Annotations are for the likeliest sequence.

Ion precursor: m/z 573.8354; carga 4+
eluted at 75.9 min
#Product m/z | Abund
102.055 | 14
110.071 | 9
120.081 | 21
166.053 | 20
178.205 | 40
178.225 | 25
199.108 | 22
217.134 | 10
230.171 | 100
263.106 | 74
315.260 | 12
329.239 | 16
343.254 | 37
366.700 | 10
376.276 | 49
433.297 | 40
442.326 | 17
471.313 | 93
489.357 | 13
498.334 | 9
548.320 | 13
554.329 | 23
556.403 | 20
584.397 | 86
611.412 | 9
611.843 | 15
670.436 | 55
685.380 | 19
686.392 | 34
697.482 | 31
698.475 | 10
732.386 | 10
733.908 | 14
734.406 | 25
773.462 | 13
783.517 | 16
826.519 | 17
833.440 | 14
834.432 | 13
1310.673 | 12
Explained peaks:
376.276: y1 +K[TMT6plex]
433.297: y2 +G
548.320: y3 +D
554.329: y5++ +K[TMT6plex]W[Oxidation]
611.843: y6++ +D
685.380: y7++ +F
733.908: y8++ +P
343.254: b1 +[TMT6plex]-L
471.313: b2 +Q
584.397: b3 +L
697.482: b4 +L
826.519: b5 +E
732.386: y4-H2O
366.700: y4-H2O++
315.260: a1
556.403: a3
102.055: Imm-E
120.081: Imm-F
230.171: intact tag
Putative peptide: [TMT6plex]-LQLLEPFDK[TMT6plex]W[Oxidation]DGK[TMT6plex] - more likely than not

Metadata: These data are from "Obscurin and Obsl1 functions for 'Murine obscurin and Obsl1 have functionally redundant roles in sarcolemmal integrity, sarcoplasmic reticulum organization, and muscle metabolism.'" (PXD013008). The sample was obtained from Mus musculus. Recorded for this sample: run type: fraction series; material: soleus muscle. The enzyme used for digestion was trypsin. Which instrument and fragmentation? LTQ Orbitrap Elite and HCD.